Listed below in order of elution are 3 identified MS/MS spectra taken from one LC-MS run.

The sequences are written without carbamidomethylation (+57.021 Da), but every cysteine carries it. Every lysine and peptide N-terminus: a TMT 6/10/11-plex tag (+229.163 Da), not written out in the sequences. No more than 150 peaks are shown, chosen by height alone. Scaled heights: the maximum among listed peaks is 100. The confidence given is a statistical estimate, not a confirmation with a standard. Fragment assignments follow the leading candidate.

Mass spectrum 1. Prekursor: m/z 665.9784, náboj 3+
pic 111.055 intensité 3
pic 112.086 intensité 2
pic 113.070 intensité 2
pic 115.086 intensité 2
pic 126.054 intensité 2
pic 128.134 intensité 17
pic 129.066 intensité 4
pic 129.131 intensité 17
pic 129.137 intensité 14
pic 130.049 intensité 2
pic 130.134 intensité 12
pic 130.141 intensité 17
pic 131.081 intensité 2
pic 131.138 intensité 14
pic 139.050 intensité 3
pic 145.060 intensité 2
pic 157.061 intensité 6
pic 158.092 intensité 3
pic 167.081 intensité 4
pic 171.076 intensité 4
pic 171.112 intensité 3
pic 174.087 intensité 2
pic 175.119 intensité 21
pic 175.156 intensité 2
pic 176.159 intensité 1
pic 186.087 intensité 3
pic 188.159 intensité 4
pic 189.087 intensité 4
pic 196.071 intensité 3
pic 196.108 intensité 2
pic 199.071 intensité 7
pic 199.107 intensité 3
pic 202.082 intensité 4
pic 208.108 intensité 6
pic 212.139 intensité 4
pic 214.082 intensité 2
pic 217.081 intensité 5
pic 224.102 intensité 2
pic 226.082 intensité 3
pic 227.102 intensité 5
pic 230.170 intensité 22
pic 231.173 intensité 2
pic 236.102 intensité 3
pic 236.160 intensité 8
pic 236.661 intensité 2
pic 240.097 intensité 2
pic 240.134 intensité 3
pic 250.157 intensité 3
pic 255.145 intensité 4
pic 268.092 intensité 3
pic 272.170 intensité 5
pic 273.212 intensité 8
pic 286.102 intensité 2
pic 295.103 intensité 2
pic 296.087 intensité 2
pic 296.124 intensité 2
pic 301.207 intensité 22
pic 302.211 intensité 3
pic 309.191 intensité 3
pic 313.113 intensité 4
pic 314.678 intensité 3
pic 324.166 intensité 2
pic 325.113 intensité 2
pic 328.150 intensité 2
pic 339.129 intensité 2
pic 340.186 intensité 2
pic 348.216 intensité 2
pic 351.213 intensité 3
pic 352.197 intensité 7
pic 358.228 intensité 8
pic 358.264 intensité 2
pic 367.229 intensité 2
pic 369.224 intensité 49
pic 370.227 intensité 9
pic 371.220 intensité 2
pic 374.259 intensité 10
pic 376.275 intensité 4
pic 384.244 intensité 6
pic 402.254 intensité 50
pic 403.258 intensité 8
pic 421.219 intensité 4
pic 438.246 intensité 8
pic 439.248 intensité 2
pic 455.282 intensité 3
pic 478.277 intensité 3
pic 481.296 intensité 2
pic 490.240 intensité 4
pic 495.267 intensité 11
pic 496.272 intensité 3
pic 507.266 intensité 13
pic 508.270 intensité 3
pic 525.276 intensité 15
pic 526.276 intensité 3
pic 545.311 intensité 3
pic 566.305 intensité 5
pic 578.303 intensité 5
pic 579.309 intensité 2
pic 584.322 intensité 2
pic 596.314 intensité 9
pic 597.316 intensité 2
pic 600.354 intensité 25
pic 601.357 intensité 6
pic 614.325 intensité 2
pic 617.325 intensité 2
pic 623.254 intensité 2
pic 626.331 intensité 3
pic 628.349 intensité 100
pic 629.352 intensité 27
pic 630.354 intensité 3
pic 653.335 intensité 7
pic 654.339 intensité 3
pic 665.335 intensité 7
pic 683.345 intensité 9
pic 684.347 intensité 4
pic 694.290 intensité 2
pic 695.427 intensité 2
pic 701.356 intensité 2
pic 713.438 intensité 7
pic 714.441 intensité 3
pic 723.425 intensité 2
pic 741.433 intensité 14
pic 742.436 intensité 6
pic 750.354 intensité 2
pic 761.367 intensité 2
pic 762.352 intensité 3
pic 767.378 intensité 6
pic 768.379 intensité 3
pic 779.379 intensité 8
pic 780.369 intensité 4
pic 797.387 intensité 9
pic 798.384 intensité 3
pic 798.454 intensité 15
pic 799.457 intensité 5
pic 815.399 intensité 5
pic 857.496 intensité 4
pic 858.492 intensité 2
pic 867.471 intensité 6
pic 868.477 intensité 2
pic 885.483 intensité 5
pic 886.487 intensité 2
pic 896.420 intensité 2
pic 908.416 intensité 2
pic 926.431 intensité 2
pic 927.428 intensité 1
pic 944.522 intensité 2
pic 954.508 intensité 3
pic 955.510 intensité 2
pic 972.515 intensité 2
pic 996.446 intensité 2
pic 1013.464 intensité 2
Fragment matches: y(1) = 175.119; y(2) = 272.170; y(3) = 369.224; y(5) = 623.254; y(6) = 694.290; b(1) = 301.207; b(2) = 402.254; b(4) = 628.349; b(5) = 741.433; b(6) = 798.454; b(7) = 885.483; b(8) = 972.515; y(1)-NH3 = 158.092; y(2)-NH3 = 255.145; y(3)-H2O = 351.213; y(3)-NH3 = 352.197; y(4)-H3PO4 = 438.246; y(5)-H3PO4 = 525.276; y(6)-H3PO4 = 596.314; y(7)-H3PO4 = 683.345; y(8)-H3PO4 = 797.387; y(9)-H3PO4 = 926.431; y(10)-H3PO4 = 1013.464; b(2)-H2O = 384.244; b(3)-H2O = 481.296; b(5)-H2O = 723.425; b(7)-H2O = 867.471; b(8)-H2O = 954.508; a(1) = 273.212; a(2) = 374.259; a(4) = 600.354; a(5) = 713.438; a(7) = 857.496; a(8) = 944.522; internal-GS = 145.060; internal-LG = 171.112; internal-NS-CO = 174.087; internal-SE-CO = 189.087; internal-SE-H2O = 199.071; internal-TP = 199.107; internal-NS = 202.082; internal-SE = 217.081; internal-PE = 227.102; internal-TPE = 328.150; internal-PEL = 340.186; Imm-R-NH3 = 112.086; tag ion = 230.170; reporter ion = 128.134; reporter ion = 129.131; reporter ion = 129.137; reporter ion = 130.134; reporter ion = 130.141; reporter ion = 131.138; tag ion 13C = 231.173; b(1) 13C = 302.211; y(3) 13C = 370.227; b(2) 13C = 403.258; y(4)-H3PO4 13C = 439.248; y(5)-H3PO4 13C = 526.276; y(6)-H3PO4 13C = 597.316; a(4) 13C = 601.357; b(4) 13C = 629.352; b(4) 13C2 = 630.354; y(7)-H3PO4 13C = 684.347; a(5) 13C = 714.441; b(5) 13C = 742.436; y(8)-H3PO4 13C = 798.384; b(6) 13C = 799.457; a(7) 13C = 858.492; b(7)-H2O 13C = 868.477; b(7) 13C = 886.487; y(9)-H3PO4 13C = 927.428; b(8)-H2O 13C = 955.510
Putative peptide: ATPELGSSENSASS[+79.9663]PPR
Match confidence: 98%
Could also be: none
Molecular formula: C76[13C]4H132N22[15N]O34P | Backbone bonds with an ion: 12 of 16 | Protein: Fanconi anemia group J protein (BRIP1, Q9BX63)

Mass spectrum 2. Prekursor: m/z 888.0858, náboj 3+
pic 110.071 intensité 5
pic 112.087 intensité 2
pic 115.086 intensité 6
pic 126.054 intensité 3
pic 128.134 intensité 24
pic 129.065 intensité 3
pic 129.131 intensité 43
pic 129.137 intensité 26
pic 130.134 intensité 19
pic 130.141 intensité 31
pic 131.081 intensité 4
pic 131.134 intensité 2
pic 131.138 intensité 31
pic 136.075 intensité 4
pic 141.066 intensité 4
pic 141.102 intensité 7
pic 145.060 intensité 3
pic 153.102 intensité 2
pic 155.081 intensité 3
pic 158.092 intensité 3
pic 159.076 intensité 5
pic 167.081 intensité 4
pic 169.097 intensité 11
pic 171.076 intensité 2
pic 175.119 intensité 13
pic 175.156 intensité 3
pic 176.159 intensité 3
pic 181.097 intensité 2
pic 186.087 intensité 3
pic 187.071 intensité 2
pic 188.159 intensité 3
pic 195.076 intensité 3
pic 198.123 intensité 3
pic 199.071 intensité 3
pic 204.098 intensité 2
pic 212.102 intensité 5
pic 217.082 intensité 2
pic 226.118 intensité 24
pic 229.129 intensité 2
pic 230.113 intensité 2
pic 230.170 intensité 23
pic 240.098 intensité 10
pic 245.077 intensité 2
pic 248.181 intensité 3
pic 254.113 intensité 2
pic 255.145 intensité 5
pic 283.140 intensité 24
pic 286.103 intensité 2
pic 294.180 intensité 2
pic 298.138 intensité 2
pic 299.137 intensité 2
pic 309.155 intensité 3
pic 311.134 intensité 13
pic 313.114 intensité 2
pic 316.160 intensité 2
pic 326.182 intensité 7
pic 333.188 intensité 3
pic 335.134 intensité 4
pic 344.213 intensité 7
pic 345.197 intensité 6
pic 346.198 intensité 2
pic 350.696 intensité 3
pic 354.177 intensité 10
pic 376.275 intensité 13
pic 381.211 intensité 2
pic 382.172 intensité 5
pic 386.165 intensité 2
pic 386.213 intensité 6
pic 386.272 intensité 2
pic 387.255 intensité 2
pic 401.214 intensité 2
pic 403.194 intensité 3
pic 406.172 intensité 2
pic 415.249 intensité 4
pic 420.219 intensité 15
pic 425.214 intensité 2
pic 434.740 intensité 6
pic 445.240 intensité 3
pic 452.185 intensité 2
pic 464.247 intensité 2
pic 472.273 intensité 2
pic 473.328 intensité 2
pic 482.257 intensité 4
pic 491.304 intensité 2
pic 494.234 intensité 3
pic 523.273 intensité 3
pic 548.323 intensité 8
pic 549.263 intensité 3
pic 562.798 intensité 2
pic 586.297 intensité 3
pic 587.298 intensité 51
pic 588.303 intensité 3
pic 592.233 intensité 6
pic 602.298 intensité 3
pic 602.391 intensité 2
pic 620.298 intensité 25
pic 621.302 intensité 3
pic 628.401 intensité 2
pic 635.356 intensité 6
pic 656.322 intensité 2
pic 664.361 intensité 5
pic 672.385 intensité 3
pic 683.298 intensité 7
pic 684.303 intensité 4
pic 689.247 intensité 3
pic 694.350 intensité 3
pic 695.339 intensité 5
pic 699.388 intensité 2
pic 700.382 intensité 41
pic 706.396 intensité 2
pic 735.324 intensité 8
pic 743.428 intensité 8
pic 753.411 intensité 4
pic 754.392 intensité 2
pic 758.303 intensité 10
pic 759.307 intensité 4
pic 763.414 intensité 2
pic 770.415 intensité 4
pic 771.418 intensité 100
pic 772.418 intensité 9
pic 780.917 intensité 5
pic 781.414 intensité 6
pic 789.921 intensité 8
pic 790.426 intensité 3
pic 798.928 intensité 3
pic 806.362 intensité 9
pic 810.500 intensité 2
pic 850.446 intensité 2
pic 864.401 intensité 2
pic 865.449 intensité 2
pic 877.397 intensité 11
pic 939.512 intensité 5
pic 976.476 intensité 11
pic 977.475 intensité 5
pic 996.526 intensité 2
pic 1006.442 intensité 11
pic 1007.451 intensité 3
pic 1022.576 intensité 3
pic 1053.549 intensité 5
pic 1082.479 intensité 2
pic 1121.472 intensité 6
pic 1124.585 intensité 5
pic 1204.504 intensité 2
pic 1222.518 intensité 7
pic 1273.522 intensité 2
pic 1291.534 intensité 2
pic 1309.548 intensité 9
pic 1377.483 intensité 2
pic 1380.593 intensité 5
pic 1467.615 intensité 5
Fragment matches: y(1) = 175.119; y(3) = 333.188; y(4) = 420.219; y(5) = 549.263; y(6) = 620.298; y(7) = 735.324; y(8) = 806.362; y(9) = 877.397; y(10) = 1006.442; y(11) = 1121.472; y(12) = 1222.518; y(13) = 1309.548; y(14) = 1380.593; y(15) = 1467.615; b(1) = 344.213; b(2) = 415.249; b(3) = 472.273; b(4) = 587.298; b(5) = 700.382; b(6) = 771.418; b(8) = 939.512; b(9) = 996.526; b(10) = 1053.549; b(11) = 1124.585; y(1)-NH3 = 158.092; y(3)-NH3 = 316.160; y(4)-NH3 = 403.194; y(12)-H2O = 1204.504; y(13)-H2O = 1291.534; b(6)-H2O = 753.411; b(6)-NH3 = 754.392; a(2) = 387.255; a(5) = 672.385; a(6) = 743.428; internal-AG = 129.065; internal-AS-CO = 131.081; internal-AS-H2O = 141.066; internal-AP-CO = 141.102; internal-SG = 145.060; internal-AS = 159.076; internal-AP = 169.097; internal-AGG = 186.087; internal-AD = 187.071; internal-TD-H2O = 199.071; internal-AAS-H2O = 212.102; internal-TD = 217.082; internal-PAG = 226.118; internal-AAS = 230.113; internal-DE = 245.077; internal-PAGG = 283.140; internal-PAGGA = 354.177; internal-PAGGAA = 425.214; Imm-R-NH3 = 112.087; tag ion = 230.170; reporter ion = 128.134; reporter ion = 129.131; reporter ion = 129.137; reporter ion = 130.134; reporter ion = 130.141; reporter ion = 131.134; reporter ion = 131.138; b(4) 13C = 588.303; y(6) 13C = 621.302; b(6) 13C = 772.418; y(10) 13C = 1007.451
Putative peptide: NAGDLAPAGGAASASTDEAADAESGTR
Match confidence: 99%
Could also be: none
Molecular formula: C103[13C]4H173N32[15N]O46 | Backbone bonds with an ion: 24 of 26 | Protein: CDKN2A-interacting protein (CDKN2AIP, Q9NXV6)

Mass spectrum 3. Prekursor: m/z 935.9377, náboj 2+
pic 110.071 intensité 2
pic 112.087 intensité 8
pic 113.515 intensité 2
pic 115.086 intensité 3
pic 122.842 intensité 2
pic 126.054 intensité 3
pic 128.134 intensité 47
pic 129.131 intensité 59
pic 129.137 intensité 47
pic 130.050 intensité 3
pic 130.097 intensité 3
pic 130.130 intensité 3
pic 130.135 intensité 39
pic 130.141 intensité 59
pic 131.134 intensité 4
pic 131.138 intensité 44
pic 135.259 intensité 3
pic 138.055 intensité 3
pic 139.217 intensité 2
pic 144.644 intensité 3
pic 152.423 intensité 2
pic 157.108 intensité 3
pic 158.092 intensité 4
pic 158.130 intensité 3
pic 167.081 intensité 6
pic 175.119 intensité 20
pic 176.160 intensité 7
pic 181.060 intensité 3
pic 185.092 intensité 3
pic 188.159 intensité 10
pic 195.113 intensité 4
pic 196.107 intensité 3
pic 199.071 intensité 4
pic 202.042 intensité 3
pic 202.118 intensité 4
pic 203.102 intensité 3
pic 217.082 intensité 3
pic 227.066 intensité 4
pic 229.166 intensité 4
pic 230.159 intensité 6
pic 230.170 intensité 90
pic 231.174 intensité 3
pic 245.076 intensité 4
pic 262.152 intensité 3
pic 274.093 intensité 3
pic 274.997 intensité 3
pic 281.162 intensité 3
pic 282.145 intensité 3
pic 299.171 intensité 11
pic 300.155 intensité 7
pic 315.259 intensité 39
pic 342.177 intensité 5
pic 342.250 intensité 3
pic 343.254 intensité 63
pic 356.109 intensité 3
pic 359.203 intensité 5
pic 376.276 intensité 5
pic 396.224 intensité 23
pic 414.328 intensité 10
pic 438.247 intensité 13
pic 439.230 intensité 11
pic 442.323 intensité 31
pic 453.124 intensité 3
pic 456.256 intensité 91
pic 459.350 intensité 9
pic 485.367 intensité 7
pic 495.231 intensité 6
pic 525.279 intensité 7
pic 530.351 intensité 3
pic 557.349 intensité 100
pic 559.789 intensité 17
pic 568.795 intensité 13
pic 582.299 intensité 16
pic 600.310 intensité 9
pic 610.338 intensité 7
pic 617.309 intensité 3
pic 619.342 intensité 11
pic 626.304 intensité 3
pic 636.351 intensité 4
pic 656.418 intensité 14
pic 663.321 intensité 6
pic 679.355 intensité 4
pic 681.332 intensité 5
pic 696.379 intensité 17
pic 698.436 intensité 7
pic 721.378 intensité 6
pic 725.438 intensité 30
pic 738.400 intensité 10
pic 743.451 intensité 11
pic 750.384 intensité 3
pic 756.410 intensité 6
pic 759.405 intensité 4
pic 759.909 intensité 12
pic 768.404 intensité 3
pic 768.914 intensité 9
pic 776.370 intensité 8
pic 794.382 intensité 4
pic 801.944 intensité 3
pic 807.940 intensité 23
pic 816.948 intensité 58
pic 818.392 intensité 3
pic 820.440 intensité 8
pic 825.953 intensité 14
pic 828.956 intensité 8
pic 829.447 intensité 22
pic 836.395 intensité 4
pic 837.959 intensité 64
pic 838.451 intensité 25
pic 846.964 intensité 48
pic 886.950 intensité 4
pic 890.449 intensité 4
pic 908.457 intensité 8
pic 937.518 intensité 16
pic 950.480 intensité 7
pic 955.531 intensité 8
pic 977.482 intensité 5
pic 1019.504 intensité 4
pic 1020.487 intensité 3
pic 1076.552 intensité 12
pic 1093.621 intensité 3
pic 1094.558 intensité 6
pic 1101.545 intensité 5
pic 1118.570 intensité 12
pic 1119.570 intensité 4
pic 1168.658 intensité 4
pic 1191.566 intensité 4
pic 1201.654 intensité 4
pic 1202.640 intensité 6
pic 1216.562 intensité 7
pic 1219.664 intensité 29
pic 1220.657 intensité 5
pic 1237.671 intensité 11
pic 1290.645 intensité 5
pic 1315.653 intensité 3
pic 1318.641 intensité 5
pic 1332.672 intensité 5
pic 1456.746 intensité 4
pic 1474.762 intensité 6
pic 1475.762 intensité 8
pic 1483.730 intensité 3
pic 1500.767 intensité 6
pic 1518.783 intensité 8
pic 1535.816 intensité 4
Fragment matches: y(1) = 175.119; y(2) = 262.152; y(3) = 359.203; y(4) = 456.256; b(1) = 343.254; b(2) = 442.323; b(3) = 557.349; b(4) = 656.418; y(1)-H2O = 157.108; y(1)-NH3 = 158.092; y(3)-NH3 = 342.177; y(4)-H2O = 438.247; y(4)-NH3 = 439.230; y(5)-H3PO4 = 525.279; y(6)-H3PO4 = 582.299; y(7)-H3PO4 = 738.400; y(9)-H3PO4 = 950.480; b(5)-H3PO4 = 725.438; b(8)-H3PO4 = 1093.621; a(1) = 315.259; a(2) = 414.328; precursor-H3PO4(2+) = 886.950; internal-PPS = 282.145; Imm-R-NH3 = 112.087; tag ion = 230.170; reporter ion = 128.134; reporter ion = 129.131; reporter ion = 129.137; reporter ion = 130.130; reporter ion = 130.135; reporter ion = 130.141; reporter ion = 131.134; reporter ion = 131.138; tag ion 13C = 231.174
Putative peptide: LVDVS[+79.9663]PDRGS[+79.9663]PPSR
Match confidence: 99%
Could also be: none
Molecular formula: C70[13C]4H126N21[15N]O30P2 | Backbone bonds with an ion: 8 of 13 | Protein: G2 and S phase-expressed protein 1 (GTSE1, Q9NYZ3)

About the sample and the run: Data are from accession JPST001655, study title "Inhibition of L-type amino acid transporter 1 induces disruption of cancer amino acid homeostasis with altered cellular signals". Source species: Homo sapiens. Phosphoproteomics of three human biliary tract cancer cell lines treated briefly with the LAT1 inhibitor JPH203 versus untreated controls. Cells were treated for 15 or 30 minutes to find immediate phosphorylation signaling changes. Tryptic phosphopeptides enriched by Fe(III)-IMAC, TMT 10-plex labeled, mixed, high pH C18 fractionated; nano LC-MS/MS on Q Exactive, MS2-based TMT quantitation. Recorded for this sample: material: biliary tract cancer cells; strain: KKU-100; time: 30 min; extract: Fe(III)-IMAC phosphopeptide enrichment. Proteolysis: trypsin. What were the spectra measured on? Q Exactive.